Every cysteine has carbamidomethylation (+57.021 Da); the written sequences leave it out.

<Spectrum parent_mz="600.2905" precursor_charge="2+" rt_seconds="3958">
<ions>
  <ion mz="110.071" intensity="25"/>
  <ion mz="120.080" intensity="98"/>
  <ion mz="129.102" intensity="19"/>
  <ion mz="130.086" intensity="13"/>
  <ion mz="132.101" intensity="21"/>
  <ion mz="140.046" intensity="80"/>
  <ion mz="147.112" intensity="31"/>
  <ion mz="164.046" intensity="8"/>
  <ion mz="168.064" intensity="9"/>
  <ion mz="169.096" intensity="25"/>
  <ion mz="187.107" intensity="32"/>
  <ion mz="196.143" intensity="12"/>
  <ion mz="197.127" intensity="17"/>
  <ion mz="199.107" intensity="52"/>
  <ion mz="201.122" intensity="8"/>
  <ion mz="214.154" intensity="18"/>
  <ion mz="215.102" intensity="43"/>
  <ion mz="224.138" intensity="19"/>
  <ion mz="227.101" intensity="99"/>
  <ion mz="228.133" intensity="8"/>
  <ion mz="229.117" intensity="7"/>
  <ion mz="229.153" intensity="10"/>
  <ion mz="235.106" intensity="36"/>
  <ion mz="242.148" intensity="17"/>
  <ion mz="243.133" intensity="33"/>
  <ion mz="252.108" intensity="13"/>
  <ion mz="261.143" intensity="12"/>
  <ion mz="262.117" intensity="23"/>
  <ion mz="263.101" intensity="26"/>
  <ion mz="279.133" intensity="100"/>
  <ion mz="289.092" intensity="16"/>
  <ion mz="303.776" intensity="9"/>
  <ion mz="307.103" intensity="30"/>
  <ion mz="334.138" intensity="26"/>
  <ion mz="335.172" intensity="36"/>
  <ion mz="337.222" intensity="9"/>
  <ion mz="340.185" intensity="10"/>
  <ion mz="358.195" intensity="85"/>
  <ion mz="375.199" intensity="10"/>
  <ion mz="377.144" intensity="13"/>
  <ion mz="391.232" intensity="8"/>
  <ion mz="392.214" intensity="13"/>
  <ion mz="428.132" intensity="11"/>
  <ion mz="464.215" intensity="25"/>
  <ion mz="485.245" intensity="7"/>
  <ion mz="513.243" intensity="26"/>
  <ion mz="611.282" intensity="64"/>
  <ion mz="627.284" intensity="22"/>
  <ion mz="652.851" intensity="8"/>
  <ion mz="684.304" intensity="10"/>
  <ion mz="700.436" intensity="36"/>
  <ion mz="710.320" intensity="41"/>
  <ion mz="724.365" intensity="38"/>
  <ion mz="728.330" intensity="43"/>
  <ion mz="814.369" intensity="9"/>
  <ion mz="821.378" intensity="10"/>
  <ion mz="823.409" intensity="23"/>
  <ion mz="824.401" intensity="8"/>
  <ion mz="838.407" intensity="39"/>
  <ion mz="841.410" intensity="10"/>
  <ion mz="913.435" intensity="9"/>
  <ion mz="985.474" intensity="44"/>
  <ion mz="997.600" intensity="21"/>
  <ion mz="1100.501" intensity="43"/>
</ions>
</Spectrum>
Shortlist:
#1 VDFNIFEGMK (high)
Modified residues: none
Formula: C55H82N12O16S
Monoisotopic mass: 1198.5692 Da
Error: -2.3 ppm
Explained intensity: 34%
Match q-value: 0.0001
From protein: dihydropyrimidinase (LOC116307765, A0A6P8JAU8)
Measured neutral mass: 1198.566 Da
Cleavage: one end was not made by the enzyme
Stretches of unproven order: G8-M9
Explained peaks:
  120.08 F immonium
  129.10 y1-H2O
  130.09 y1-NH3
  147.11 y1
  187.11 a2
  215.10 b2
  334.14 int. FEG
  335.17 y3
  375.20 int. FNI
  377.14 int. DFN
  464.22 y4
  611.28 y5
  724.37 y6
  821.38 y7-NH3
  838.41 y7
  985.47 y8
  1100.50 y9

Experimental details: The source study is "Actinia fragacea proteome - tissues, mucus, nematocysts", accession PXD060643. Sample species: Actinia fragacea. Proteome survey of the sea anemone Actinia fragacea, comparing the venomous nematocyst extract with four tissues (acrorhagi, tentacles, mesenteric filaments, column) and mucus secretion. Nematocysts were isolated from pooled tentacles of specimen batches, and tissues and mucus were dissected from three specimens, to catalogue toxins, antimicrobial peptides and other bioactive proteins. Recorded for this sample: extract: SDT buffer protein extract, trypsin digest. The protein sample was treated with trypsin for digestion. Note that the data were acquired on Q Exactive HF with HCD fragmentation.